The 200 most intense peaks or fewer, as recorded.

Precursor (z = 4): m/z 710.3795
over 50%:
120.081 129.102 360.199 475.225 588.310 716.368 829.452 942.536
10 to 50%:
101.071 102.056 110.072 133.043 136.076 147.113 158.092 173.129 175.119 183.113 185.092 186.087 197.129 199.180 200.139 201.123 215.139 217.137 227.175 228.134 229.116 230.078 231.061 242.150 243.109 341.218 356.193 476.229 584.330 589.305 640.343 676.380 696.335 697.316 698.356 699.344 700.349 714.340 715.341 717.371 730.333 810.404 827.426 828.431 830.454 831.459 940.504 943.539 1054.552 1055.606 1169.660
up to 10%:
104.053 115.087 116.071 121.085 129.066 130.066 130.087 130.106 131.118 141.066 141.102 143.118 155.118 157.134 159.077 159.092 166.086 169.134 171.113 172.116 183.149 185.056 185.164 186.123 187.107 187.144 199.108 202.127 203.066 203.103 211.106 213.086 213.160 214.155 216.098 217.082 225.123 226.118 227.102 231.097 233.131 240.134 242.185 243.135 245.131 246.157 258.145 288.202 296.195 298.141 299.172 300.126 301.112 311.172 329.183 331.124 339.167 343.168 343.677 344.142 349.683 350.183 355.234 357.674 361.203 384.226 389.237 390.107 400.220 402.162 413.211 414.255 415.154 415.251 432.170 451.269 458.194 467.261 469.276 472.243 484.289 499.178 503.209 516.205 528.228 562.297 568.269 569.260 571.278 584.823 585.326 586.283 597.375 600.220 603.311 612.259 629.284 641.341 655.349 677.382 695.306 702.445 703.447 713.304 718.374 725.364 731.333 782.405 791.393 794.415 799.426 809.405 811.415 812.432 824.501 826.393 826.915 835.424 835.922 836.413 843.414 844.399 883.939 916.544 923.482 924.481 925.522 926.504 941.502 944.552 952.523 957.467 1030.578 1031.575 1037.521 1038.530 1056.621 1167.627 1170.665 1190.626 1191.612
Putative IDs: {"DDLKNQILNLTTDNANILLQIDNAR": "secure"}
Mods: none; Precursor mass error: +0.2 ppm; Cleavages seen: 18 of 24; Protein: Keratin, type I cytoskeletal 10 (KRT10, P13645); Position in protein: 204-228; Protein's organism: Homo sapiens; Precursor neutral mass: 2837.489 Da; Order not fixed by the main ion series: T11-A15, N16-I17
Matched peaks:
175.12 → y1
246.16 → y2
360.20 → y3
475.23 → y4
588.31 → y5
716.37 → y6
829.45 → y7
942.54 → y8
1169.66 → y10
231.06 → b2
344.14 → b3
472.24 → b4
586.28 → b5
714.34 → b6
357.67 → b6 2+
827.43 → b7
940.50 → b8
1054.55 → b9
1167.63 → b10
835.42 → b15 2+
158.09 → y1-NH3
343.17 → y3-NH3
458.19 → y4-NH3
571.28 → y5-NH3
698.36 → y6-H2O
699.34 → y6-NH3
349.68 → y6-H2O 2+
812.43 → y7-NH3
568.27 → b5-H2O
569.26 → b5-NH3
696.34 → b6-H2O
697.32 → b6-NH3
810.40 → b7-NH3
923.48 → b8-NH3
1037.52 → b9-NH3
791.39 → b14-NH3 2+
826.92 → b15-NH3 2+
883.94 → b16-NH3 2+
203.07 → a2
799.43 → a7
185.09 → internal TT-H2O
186.09 → internal NA
187.14 → internal LT-CO
197.13 → internal LT-H2O
199.18 → internal IL-CO
200.14 → internal LN-CO
203.10 → internal TT
214.16 → internal QI-CO
215.14 → internal LT
217.08 → internal TD
227.18 → internal IL
228.13 → internal LN
230.08 → internal DN
242.15 → internal QI
242.19 → internal LK
243.11 → internal NQ
299.17 → internal ANI
301.11 → internal DNA
311.17 → internal NLT-H2O
329.18 → internal NLT
331.12 → internal TDN
341.22 → internal ILN
355.23 → internal QIL
356.19 → internal NQI
402.16 → internal TDNA
413.21 → internal NANI
415.15 → internal DNAN
432.17 → internal TTDN
469.28 → internal NQIL
484.29 → internal LKNQ
101.07 → imm(Q)
350.18 → y6-H2O 2+ isotope
361.20 → y3 isotope
476.23 → y4 isotope
700.35 → y6-NH3 isotope
715.34 → b6 isotope
717.37 → y6 isotope
718.37 → y6 2nd isotope
811.42 → b7-NH3 isotope
828.43 → b7 isotope
830.45 → y7 isotope
831.46 → y7 2nd isotope
835.92 → b15 2+ isotope
924.48 → b8-NH3 isotope
941.50 → b8 isotope
943.54 → y8 isotope
1038.53 → b9-NH3 isotope
1170.67 → y10 isotope

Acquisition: Sample source (organism): Homo sapiens. Sample details: material: peripheral blood mononuclear cells; treatment: inflammatory stimulation plus dexamethasone; extract: cytoplasmic proteins. MS/MS fragmentation: HCD.